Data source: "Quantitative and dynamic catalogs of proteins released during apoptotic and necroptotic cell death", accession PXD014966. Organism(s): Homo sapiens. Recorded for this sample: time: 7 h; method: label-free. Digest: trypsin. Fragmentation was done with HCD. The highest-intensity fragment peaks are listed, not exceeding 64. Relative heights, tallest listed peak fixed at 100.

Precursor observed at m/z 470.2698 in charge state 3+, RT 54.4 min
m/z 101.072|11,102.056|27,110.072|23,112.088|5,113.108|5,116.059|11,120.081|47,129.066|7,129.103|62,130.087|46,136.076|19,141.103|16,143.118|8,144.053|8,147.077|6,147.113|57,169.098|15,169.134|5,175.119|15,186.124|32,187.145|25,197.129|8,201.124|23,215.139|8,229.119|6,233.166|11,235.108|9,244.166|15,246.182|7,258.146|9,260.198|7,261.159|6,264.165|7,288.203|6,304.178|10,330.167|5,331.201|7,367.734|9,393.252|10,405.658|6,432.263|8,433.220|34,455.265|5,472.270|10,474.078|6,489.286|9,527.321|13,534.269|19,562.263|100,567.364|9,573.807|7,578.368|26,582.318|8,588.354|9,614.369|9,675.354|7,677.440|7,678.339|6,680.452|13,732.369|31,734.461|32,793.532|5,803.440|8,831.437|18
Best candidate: RFEELGVK[+57.0215]FVK (90%)
Modifications: carbamidomethylation on K8
Monoisotopic mass: 1407.7874 Da
Error: +0.1 ppm
Share of listed intensity explained: 59%
Bonds covered: 9 of 10
Protein: Lactoylglutathione lyase (GLO1, Q04760)
Taxon: Homo sapiens
Precursor neutral mass: 1407.788 Da
Residues whose order the peaks leave open: R1-F2
Ions assigned: b4 at 562.263; y1-H2O at 129.103; y1 at 147.113; immonium F at 120.081; y1-NH3 at 130.087; b3 at 433.220; y6 at 734.461; b6 at 732.369; immonium E at 102.056; y4 at 578.368; a4 at 534.269; b7 at 831.437; y3 at 393.252; b2 at 304.178; int(GVK[+57.0215]F) at 489.286; y6^2 at 367.734; int(VK[+57.0215]F) at 432.263; a7 at 803.440; y3^2 at 197.129; b9^2 at 582.318; y5 at 677.440; b9-NH3^2 at 573.807; b5 at 675.354; y2 at 246.182; immonium R-NH3 at 112.088